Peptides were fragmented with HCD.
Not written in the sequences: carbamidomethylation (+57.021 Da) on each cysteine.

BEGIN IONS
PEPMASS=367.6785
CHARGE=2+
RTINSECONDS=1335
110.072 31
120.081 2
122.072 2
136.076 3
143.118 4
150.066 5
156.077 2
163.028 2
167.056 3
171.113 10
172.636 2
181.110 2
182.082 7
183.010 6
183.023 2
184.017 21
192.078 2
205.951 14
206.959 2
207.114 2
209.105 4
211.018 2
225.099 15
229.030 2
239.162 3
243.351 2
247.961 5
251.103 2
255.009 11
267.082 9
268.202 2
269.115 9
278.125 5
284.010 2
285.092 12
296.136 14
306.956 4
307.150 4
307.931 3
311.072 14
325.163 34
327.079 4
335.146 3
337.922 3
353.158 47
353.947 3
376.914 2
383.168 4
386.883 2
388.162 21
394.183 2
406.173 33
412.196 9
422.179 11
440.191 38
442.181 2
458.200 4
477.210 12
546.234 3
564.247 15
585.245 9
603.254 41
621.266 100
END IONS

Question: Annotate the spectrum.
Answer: 182.082 -> y1, 269.115 -> y2, 406.173 -> y3, 477.210 -> y4, 564.247 -> y5, 621.266 -> y6, 171.113 -> b2, 251.103 -> y2-H2O, 388.162 -> y3-H2O, 546.234 -> y5-H2O, 603.254 -> y6-H2O, 143.118 -> a2, 181.110 -> AH-CO internal, 209.105 -> AH internal, 225.099 -> HS internal, 278.125 -> SAH-H2O internal, 296.136 -> SAH internal, 353.158 -> GSAH internal, 383.168 -> SAHS internal, 110.072 -> imm H, 136.076 -> imm Y

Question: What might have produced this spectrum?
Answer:
1. IGSAHSY	99%